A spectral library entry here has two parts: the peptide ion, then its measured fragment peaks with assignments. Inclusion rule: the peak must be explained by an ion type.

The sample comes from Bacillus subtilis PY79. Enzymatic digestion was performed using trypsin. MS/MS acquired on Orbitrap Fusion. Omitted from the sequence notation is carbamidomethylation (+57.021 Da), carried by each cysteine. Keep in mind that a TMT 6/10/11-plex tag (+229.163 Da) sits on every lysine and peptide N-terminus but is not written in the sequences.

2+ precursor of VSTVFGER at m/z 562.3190
120.081:23% = imm(F)
158.093:18% = y1-NH3
175.119:59% = y1
230.171:100% = cleaved tag
287.136:6% = y2-NH3
301.244:24% = a1
329.239:26% = b1
344.157:16% = y3-NH3
361.184:6% = y3
416.272:16% = b2
489.325:8% = a3
491.226:20% = y4-NH3
499.309:12% = b3-H2O
508.253:10% = y4
517.320:56% = b3
588.394:18% = a4
598.379:12% = b4-H2O
607.322:8% = y5
616.389:71% = b4
708.370:13% = y6
735.461:8% = a5
763.458:30% = b5
795.403:63% = y7
820.479:33% = b6
Conf.: 99%

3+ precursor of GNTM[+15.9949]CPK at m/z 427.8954
133.043:19% = imm(C(cam))
230.171:100% = cleaved tag
237.169:7% = y2²⁺
287.192:8% = b1
359.249:4% = y1-NH3
373.241:4% = a2
376.277:79% = y1
401.236:19% = b2
473.330:63% = y2
474.289:16% = a3
484.273:24% = b3-H2O
502.284:44% = b3
585.322:6% = b4-CH4SO
633.362:7% = y3
649.321:5% = b4
Conf.: 99%

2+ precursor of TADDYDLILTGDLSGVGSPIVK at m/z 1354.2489
136.076:1% = imm(Y)
183.150:3% = internal-PI-CO
201.124:2% = internal-LS
211.145:3% = internal-PI
230.171:33% = cleaved tag
274.104:3% = internal-TGD
303.224:5% = a1
310.214:2% = internal-PIV
331.219:10% = b1
374.262:3% = a2
376.277:35% = y1
387.189:2% = internal-LTGD
394.126:2% = internal-DDY
402.256:7% = b2
475.346:23% = y2
509.151:1% = internal-DDYD
517.284:27% = b3
588.434:2% = y3
614.301:3% = b4-H2O
632.311:45% = b4
685.483:40% = y4
767.381:3% = a5
772.515:6% = y5
795.376:6% = b5
829.536:16% = y6
892.392:5% = b6-H2O
910.402:100% = b6
985.629:6% = y8
995.491:7% = a7
1005.475:3% = b7-H2O
1023.486:52% = b7
1072.658:5% = y9
1108.572:5% = a8
1118.553:2% = b8-H2O
1136.571:28% = b8
1185.740:5% = y10
1249.654:6% = b9
1357.793:3% = y12
1458.851:3% = y13
1522.746:3% = b12
1571.924:2% = y14
Conf.: 99%